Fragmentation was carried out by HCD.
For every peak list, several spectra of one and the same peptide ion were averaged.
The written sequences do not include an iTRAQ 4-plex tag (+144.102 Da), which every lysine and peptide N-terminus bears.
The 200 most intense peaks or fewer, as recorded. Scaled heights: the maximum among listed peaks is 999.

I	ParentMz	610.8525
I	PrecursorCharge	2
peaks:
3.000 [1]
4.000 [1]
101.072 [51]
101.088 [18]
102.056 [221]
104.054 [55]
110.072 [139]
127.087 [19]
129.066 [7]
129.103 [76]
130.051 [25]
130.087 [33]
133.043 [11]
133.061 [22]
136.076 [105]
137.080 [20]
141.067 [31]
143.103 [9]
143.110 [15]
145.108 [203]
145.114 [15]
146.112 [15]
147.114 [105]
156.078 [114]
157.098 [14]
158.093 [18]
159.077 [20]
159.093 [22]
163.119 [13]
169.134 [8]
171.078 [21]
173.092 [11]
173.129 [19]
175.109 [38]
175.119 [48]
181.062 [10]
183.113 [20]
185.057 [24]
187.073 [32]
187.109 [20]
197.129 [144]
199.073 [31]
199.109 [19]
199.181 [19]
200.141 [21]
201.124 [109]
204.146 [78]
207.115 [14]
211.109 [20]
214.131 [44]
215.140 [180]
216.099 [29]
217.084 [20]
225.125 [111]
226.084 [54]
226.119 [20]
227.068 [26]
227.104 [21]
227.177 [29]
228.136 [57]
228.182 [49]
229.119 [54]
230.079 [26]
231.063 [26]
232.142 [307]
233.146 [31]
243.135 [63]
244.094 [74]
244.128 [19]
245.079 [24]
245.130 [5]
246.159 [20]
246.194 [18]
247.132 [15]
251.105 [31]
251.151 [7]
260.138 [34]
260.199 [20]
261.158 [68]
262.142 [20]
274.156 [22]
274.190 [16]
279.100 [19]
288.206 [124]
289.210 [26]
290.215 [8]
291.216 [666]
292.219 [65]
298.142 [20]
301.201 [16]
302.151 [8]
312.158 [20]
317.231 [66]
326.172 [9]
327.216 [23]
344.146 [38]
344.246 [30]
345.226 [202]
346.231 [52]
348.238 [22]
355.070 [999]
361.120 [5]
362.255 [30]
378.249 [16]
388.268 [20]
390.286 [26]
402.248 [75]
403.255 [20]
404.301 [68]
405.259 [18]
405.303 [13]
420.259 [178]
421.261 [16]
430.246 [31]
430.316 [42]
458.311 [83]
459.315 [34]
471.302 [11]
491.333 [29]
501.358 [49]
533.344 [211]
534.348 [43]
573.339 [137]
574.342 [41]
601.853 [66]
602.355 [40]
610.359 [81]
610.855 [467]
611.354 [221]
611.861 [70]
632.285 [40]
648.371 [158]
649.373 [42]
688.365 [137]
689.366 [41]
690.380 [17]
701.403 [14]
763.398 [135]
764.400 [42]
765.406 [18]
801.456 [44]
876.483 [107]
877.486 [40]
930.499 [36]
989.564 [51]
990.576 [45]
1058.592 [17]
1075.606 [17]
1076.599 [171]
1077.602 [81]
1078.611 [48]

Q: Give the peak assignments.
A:
291.216 y1
610.855 p²⁺
232.142 b1
102.056 immonium E
611.354 p²⁺ M+1
533.344 y3
145.108 cleaved tag
345.226 b2
420.259 y2
648.371 y4
573.339 b4
688.365 b5
763.398 y5
876.483 y6
458.311 b3
204.146 a1
402.248 y2-H2O
611.861 p²⁺ M+2
317.231 a2
601.853 p-H2O²⁺
292.219 y1 M+1
346.231 b2 M+1
989.564 y7
990.576 y7 M+1
801.456 b6
534.348 y3 M+1
649.373 y4 M+1
430.316 a3
764.400 y5 M+1
574.342 b4 M+1
689.366 b5 M+1
877.486 y6 M+1
602.355 p-H2O²⁺ M+1
344.146 int LDD
930.499 b7
459.315 b3 M+1
233.146 b1 M+1
327.216 b2-H2O
403.255 y2-H2O M+1
765.406 y5 M+2
690.380 b5 M+2
274.190 y1-NH3
421.261 y2 M+1
146.112 cleaved tag M+1

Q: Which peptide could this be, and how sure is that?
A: SILDDIEK, 0.99

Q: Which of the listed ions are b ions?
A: b1, b2, b3, b4, b5, b6 and b7.

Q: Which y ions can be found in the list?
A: y1, y2, y3, y4, y5, y6 and y7.

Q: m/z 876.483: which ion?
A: mz=876.483; ion=y6; description=the last 6 residues (LDDIEK), charge 1+